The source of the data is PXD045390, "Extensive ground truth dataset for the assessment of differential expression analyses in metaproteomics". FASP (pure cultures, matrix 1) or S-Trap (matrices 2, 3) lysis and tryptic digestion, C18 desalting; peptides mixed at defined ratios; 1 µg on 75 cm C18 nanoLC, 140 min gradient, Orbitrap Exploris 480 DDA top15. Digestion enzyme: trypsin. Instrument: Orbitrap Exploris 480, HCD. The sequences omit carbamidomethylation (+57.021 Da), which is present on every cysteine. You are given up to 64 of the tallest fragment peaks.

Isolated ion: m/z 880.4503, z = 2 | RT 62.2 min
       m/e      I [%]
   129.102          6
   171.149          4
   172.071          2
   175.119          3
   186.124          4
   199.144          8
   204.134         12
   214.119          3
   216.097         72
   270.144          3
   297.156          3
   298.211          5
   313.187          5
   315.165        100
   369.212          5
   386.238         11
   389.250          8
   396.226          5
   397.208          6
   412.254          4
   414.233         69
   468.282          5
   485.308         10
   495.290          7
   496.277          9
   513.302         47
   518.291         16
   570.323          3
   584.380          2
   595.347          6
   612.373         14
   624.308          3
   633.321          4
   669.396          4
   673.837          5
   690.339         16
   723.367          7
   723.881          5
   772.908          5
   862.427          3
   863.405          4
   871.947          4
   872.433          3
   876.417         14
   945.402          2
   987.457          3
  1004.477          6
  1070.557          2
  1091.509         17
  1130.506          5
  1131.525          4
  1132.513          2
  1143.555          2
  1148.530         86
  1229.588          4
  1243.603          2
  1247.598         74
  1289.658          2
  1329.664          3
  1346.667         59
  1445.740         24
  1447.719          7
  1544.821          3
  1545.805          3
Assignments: y1-H2O at 129.102, int VV-CO at 171.149, y2-H2O at 186.124, int VV at 199.144, y2 at 204.134, int NV at 214.119, b2 at 216.097, b3-H2O at 297.156, int VVV at 298.211, int NVV at 313.187, b3 at 315.165, a4 at 386.238, y4 at 389.250, b4-H2O at 396.226, b4-NH3 at 397.208, int NVVV at 412.254, b4 at 414.233, a5 at 485.308, b5-H2O at 495.290, b5-NH3 at 496.277, b5 at 513.302, y5 at 518.291, b6-NH3 at 595.347, b6 at 612.373, y12^2 at 624.308, y6 at 633.321, b7 at 669.396, y13^2 at 673.837, y7 at 690.339, y14^2 at 723.367, y15^2 at 772.908, y8 at 876.417, y9-NH3 at 987.457, y9 at 1004.477, b10 at 1070.557, y10 at 1091.509, y11 at 1148.530, y12-H2O at 1229.588, y12 at 1247.598, y13 at 1346.667, y14 at 1445.740
Likeliest peptide: TNVVVVGSQWGDEGKGK, 0.99
Mods: none
Molecular formula: C76H122N22O26
Monoisotopic mass: 1758.8901 Da
Matched intensity: 91%
Bond coverage: 13 of 16
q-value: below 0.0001
Precursor neutral mass: 1758.886 Da